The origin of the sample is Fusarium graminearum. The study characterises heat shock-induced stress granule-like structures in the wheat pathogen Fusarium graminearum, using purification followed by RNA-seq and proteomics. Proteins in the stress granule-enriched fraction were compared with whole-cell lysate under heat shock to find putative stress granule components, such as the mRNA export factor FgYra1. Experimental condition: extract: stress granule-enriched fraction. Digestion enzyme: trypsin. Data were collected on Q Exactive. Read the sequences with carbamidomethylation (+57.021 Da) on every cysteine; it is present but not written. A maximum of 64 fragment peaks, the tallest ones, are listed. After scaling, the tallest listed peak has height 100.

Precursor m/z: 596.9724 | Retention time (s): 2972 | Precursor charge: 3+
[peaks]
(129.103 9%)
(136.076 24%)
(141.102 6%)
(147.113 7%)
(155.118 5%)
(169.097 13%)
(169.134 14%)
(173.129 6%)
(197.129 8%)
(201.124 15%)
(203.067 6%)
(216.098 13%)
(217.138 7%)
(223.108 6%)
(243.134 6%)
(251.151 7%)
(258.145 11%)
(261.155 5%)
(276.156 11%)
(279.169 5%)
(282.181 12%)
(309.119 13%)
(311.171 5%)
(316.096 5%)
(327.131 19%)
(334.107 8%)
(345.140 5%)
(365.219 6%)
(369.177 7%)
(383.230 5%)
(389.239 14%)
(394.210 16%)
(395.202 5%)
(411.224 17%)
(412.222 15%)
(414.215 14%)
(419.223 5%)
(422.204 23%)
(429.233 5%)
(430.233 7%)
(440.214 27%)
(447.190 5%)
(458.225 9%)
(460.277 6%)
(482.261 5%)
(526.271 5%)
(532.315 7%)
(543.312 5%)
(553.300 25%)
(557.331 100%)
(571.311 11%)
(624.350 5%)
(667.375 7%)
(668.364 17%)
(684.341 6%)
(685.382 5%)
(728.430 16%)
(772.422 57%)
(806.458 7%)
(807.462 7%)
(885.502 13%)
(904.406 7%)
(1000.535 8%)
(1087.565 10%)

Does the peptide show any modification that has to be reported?
None.

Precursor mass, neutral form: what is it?
The m/z less the proton mass (1.00728), all multiplied by 3, is 1787.895 Da.

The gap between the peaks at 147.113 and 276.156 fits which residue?
The residue matching the gap of 129.043 is glutamate (E), residue mass 129.043.

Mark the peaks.
y1 +K at 147.11; y2 +E at 276.16; y3 +L at 389.24; y4 +A at 460.28; y5 +P at 557.33; y5²⁺ at 279.17; y6 +Q at 685.38; y7 +S at 772.42; y8 +I at 885.50; y9 +D at 1000.54; y10 +S at 1087.57; b4 at 345.14; b5 +I at 458.23; b6 +L at 571.31; b9 +MSD at 904.41; y1-H2O at 129.10; y2-H2O at 258.15; y6-H2O at 667.38; y6-NH3 at 668.36; b4-H2O at 327.13; b5-H2O at 440.21; b6-H2O at 553.30; b7-H2O at 684.34; a5 at 430.23; a6 at 543.31; int. PA-CO at 141.10; int. PA at 169.10; int. SI-CO at 173.13; int. SI at 201.12; int. SD at 203.07; int. SQ at 216.10; int. LE at 243.13; int. PAL at 282.18; int. MSD-H2O at 316.10; int. MSD at 334.11; int. PALE at 411.22; int. LMSD at 447.19

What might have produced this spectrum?
EGASILMSDISQPALEK
Match confidence: 0.99
Lower-ranked matches: none found
Likely interfering peptide: IHYPLISYAPVISANK (3+, m/z 596.00): b2 at 251.15; y2 at 261.16; b3 at 414.22; y4 at 419.22; b5 at 624.35; y7 at 728.43